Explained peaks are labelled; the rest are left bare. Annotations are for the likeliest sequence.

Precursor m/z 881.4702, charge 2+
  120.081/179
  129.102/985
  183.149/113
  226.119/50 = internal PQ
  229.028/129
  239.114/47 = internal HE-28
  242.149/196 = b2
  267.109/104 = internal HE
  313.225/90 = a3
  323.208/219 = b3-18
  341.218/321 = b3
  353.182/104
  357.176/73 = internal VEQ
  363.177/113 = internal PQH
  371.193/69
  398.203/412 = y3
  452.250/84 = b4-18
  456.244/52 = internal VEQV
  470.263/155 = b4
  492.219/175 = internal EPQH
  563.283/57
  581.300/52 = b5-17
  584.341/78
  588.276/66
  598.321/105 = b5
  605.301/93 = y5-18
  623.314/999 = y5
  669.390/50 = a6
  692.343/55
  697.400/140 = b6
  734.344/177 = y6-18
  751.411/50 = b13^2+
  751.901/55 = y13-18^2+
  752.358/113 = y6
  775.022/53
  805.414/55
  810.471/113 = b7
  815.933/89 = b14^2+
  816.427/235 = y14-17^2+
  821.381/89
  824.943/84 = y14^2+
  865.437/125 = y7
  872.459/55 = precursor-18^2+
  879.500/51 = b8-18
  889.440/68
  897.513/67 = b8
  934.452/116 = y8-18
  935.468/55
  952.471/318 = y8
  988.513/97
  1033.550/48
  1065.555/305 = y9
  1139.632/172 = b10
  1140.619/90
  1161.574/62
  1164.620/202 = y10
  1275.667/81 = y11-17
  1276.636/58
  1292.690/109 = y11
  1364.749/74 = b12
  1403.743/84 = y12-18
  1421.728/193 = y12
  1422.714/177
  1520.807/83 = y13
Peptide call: (+42.01)-AKVEQVLSLEPQHEL
Confidence: secure, 99%
Chemical formula: C78H128N20O26
Calculated mass: 1760.9309 Da
Intensity explained: 71%
Bond coverage: 13 of 14
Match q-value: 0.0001
Protein: Vesicle-associated membrane protein-associated protein B/C (VAPB, O95292)
Residues the ladder does not order: P11-Q12

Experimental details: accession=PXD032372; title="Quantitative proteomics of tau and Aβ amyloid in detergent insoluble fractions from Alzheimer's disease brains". Biological source: Homo sapiens. Conditions of this sample: material: frontal cortex; clinical group: Alzheimer's disease. Enzymatic digestion was performed using Lys-N. Acquired on Orbitrap Eclipse with HCD.